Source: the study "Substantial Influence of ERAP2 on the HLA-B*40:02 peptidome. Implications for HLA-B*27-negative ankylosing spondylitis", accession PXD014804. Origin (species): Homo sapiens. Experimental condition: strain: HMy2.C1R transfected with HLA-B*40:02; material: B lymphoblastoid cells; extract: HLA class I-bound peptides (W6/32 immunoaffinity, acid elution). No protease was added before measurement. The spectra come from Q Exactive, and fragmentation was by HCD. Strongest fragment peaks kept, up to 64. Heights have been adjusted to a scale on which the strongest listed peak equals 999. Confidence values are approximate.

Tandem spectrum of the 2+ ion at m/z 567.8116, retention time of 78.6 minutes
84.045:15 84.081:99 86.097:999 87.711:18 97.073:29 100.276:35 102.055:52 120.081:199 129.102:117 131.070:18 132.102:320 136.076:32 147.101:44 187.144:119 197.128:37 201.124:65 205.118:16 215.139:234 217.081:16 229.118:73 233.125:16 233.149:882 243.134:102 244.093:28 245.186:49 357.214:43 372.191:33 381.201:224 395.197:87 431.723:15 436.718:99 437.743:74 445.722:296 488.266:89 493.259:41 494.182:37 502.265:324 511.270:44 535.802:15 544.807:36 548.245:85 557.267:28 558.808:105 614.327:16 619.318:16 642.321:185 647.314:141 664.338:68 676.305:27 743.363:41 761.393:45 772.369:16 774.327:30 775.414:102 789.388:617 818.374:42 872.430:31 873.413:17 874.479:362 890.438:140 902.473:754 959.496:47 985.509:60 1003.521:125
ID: LERNEFITL [0.99]
Chemical formula: C51H83N13O16 | Mass error: +0.5 ppm | Share of listed intensity explained: 70% | Bond coverage: 6 of 8 | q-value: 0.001 | Protein match: Poly(A) polymerase gamma (PAPOLG, Q9BWT3) | Residues whose order the peaks leave open: R3-E5
Fragment matches:
  132.102 y1
  233.149 y2
  511.270 y8^2
  243.134 b2
  642.321 b5
  789.388 b6
  395.197 b6^2
  902.473 b7
  1003.521 b8
  502.265 b8^2
  874.479 y7-18
  437.743 y7-18^2
  772.369 b6-17
  985.509 b8-18
  493.259 b8-18^2
  215.139 a2
  614.327 a5
  761.393 a6
  558.808 p-18^2
  244.093 int(NE)
  84.045 imm. E-18
  86.097 imm. L/I
  102.055 imm. E
  120.081 imm. F